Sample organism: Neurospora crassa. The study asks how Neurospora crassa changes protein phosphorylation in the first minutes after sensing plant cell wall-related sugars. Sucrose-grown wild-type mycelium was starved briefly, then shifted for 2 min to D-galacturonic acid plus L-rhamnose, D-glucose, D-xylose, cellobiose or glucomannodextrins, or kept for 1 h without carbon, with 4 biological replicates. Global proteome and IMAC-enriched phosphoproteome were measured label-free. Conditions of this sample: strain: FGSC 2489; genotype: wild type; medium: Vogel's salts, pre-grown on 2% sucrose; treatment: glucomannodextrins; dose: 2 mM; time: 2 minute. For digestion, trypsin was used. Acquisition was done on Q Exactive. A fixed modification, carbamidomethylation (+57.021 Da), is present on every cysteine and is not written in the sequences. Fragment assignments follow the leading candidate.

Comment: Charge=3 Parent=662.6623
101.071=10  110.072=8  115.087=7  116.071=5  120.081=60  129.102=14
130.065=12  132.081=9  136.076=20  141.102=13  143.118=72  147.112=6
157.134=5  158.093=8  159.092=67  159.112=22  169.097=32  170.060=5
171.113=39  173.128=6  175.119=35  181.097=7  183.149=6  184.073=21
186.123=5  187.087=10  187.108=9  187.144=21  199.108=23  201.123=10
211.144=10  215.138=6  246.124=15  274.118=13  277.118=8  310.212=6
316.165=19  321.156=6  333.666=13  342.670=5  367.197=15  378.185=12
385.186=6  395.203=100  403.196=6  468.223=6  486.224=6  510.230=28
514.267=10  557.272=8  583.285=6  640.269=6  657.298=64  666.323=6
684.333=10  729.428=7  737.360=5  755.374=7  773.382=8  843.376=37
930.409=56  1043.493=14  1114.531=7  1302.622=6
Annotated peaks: F immonium (120.08) | Y immonium (136.08) | internal-PA-CO (141.10) | a2 (143.12) | y1-NH3 (158.09) | W immonium (159.09) | internal-PA (169.10) | b2 (171.11) | internal-LS-CO (173.13) | y1 (175.12) | internal-PT-H2O (181.10) | internal-LP-CO (183.15) | internal-PT (199.11) | internal-LS (201.12) | internal-LP (211.14) | internal-SW-CO (246.12) | internal-SW (274.12) | internal-PAF (316.17) | y2-NH3 (321.16) | internal-PTPA (367.20) | y3 (395.20) | internal-PAFS (403.20) | y4 (510.23) | internal-PTPAF (514.27) | y5-NH3 (640.27) | y5 (657.30) | y6 (843.38) | y7 (930.41) | y8 (1043.49) | y9 (1114.53)
Possible sequences: {"GLPTPAFSTALSWFDGYR": "almost certain"}
Modified residues: none | Share of listed intensity explained: 73% | Cleavages seen: 9 of 17 | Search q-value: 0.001 | Source protein: 6-phosphogluconate dehydrogenase, decarboxylating (ppm-2, Q7SFZ4) | Residues: 419-436 | Taxon: Neurospora crassa | Neutral mass: 1984.965 Da | Residues the ladder does not order: G1-L2, P3-T9, G16-Y17